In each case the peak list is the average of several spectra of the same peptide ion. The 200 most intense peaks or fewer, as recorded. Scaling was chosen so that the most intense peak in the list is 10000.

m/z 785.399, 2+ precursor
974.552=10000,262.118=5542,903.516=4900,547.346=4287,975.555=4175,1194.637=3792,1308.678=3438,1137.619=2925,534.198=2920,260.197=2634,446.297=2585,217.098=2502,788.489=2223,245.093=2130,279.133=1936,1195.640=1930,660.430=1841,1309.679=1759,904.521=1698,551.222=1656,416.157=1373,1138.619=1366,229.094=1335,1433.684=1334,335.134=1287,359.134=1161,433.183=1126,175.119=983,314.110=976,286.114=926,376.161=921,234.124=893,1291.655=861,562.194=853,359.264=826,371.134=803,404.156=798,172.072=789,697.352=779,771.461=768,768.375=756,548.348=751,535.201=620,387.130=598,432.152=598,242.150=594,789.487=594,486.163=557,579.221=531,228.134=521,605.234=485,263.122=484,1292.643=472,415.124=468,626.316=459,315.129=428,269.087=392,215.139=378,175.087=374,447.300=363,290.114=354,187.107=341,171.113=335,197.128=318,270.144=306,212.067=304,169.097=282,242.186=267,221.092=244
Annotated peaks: 260.197 is y2 +LK | 359.264 is y3 +V | 446.297 is y4 +S | 547.346 is y5 +T | 660.430 is y6 +I | 788.489 is y7 +Q | 903.516 is y8 +D | 974.552 is y9 +A | 1137.619 is y10 +Y | 1194.637 is y11 +G | 1308.678 is y12 +N | 262.118 is b2 +FN | 376.161 is b3 +N | 433.183 is b4 +G | 242.186 is y2-H2O | 771.461 is y7-NH3 | 1291.655 is y12-NH3 | 245.093 is b2-NH3 | 359.134 is b3-NH3 | 416.157 is b4-NH3 | 579.221 is b5-NH3 | 234.124 is a2 | 169.097 is internal SV-H2O | 172.072 is internal NG | 187.107 is internal SV | 197.128 is internal IT-H2O | 215.139 is internal IT | 221.092 is internal GY | 229.094 is internal NN | 242.150 is internal QI | 286.114 is internal NNG | 315.129 is internal ADQ | 335.134 is internal NGY | 263.122 is b2 13C | 447.300 is y4 13C | 548.348 is y5 13C | 789.487 is y7 13C | 904.521 is y8 13C | 975.555 is y9 13C | 1138.619 is y10 13C | 1195.640 is y11 13C | 1292.643 is y12-NH3 13C | 1309.679 is y12 13C
Potential peptides:
  FNNGYADQITSVLK (0.99)
PTMs: none
Theoretical neutral mass: 1568.7835 Da
Intensity explained: 77%
Backbone bonds with an ion: 11 of 13

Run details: The sample material stems from Escherichia coli. Fragmentation type: HCD.